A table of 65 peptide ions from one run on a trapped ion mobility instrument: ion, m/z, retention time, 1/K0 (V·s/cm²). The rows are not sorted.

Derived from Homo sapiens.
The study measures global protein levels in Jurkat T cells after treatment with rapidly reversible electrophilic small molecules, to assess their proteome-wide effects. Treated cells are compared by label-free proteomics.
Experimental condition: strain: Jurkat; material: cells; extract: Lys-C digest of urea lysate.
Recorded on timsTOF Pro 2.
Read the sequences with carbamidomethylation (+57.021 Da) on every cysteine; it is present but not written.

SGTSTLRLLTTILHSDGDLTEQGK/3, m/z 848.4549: 42.4 min, 1/K0 1.027
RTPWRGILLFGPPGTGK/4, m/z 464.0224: 36.5 min, 1/K0 0.820
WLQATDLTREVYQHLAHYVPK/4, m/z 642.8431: 44.0 min, 1/K0 0.882
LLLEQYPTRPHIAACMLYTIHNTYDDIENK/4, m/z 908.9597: 40.3 min, 1/K0 1.115
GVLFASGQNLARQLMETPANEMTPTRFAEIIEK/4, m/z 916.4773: 47.7 min, 1/K0 1.063
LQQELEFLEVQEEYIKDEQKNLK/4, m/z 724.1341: 40.3 min, 1/K0 0.940
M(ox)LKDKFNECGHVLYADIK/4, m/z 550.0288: 26.7 min, 1/K0 0.902
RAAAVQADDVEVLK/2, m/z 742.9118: 24.8 min, 1/K0 1.051
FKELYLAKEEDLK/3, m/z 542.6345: 26.7 min, 1/K0 0.873
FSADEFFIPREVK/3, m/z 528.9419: 37.3 min, 1/K0 0.811
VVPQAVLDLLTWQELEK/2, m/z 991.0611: 51.9 min, 1/K0 1.175
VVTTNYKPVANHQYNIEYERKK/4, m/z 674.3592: 20.9 min, 1/K0 0.929
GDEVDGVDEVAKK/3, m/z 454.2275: 19.8 min, 1/K0 0.746
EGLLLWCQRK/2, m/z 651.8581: 32.0 min, 1/K0 0.953
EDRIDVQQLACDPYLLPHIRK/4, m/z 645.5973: 35.6 min, 1/K0 0.909
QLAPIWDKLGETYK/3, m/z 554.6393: 36.3 min, 1/K0 0.873
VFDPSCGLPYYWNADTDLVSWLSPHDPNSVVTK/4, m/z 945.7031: 51.6 min, 1/K0 1.074
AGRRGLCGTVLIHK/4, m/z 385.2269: 19.0 min, 1/K0 0.721
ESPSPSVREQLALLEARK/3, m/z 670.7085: 30.2 min, 1/K0 0.931
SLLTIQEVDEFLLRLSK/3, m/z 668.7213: 53.7 min, 1/K0 0.915
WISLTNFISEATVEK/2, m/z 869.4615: 48.2 min, 1/K0 1.100
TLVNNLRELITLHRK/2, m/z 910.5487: 39.9 min, 1/K0 1.120
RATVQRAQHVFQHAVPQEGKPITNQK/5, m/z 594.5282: 19.6 min, 1/K0 0.896
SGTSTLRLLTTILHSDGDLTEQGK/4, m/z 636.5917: 42.4 min, 1/K0 0.888
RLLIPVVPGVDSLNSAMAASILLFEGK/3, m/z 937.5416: 56.6 min, 1/K0 1.170
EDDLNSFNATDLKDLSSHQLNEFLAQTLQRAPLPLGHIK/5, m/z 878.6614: 49.0 min, 1/K0 1.060
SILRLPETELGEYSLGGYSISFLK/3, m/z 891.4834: 47.2 min, 1/K0 1.093
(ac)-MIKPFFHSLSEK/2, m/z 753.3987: 37.6 min, 1/K0 1.055
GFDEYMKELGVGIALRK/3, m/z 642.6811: 40.4 min, 1/K0 0.918
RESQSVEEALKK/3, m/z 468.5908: 16.7 min, 1/K0 0.769
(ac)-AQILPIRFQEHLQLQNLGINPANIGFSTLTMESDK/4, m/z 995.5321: 51.5 min, 1/K0 1.163
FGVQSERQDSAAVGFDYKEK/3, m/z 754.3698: 25.7 min, 1/K0 1.020
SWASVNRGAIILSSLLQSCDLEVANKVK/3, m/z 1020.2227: 46.0 min, 1/K0 1.212
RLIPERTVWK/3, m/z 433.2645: 23.8 min, 1/K0 0.754
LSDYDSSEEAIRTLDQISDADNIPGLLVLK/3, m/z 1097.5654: 50.4 min, 1/K0 1.086
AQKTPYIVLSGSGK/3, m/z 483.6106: 25.4 min, 1/K0 0.805
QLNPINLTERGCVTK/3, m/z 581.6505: 28.0 min, 1/K0 0.886
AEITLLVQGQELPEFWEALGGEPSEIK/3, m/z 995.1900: 53.5 min, 1/K0 1.164
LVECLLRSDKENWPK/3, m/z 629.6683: 29.1 min, 1/K0 0.905
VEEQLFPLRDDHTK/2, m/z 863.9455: 27.6 min, 1/K0 1.103
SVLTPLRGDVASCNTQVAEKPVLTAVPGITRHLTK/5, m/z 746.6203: 33.7 min, 1/K0 1.001
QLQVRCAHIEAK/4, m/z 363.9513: 18.5 min, 1/K0 0.742
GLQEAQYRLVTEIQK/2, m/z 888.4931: 31.1 min, 1/K0 1.137
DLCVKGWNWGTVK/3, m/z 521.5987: 35.7 min, 1/K0 0.763
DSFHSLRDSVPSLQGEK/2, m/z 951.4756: 28.5 min, 1/K0 1.138
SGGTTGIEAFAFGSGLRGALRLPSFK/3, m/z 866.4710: 44.1 min, 1/K0 1.097
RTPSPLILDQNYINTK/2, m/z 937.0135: 32.3 min, 1/K0 1.143
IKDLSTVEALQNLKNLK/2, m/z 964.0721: 34.3 min, 1/K0 1.267
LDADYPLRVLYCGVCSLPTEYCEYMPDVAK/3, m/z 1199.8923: 51.0 min, 1/K0 1.103
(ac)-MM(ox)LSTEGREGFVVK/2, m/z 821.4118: 33.5 min, 1/K0 1.092
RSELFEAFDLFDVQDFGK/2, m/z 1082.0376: 50.4 min, 1/K0 1.208
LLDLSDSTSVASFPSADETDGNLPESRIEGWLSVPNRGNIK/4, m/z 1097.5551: 43.7 min, 1/K0 1.078
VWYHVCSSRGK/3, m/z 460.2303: 19.0 min, 1/K0 0.754
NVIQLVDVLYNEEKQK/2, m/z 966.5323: 43.8 min, 1/K0 1.222
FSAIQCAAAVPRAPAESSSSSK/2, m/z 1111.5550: 27.0 min, 1/K0 1.224
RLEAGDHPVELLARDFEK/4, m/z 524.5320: 30.8 min, 1/K0 0.845
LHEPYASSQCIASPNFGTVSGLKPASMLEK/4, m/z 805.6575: 35.6 min, 1/K0 1.063
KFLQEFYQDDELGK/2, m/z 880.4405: 32.7 min, 1/K0 1.092
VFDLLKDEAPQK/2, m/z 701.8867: 30.5 min, 1/K0 1.009
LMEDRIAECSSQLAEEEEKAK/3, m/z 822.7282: 29.3 min, 1/K0 1.043
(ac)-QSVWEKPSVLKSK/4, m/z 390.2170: 23.2 min, 1/K0 0.745
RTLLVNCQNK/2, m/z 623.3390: 18.1 min, 1/K0 0.919
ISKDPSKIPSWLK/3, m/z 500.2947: 27.6 min, 1/K0 0.854
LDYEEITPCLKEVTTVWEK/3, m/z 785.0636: 42.7 min, 1/K0 0.939
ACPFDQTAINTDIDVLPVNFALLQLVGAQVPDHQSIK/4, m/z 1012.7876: 55.7 min, 1/K0 1.152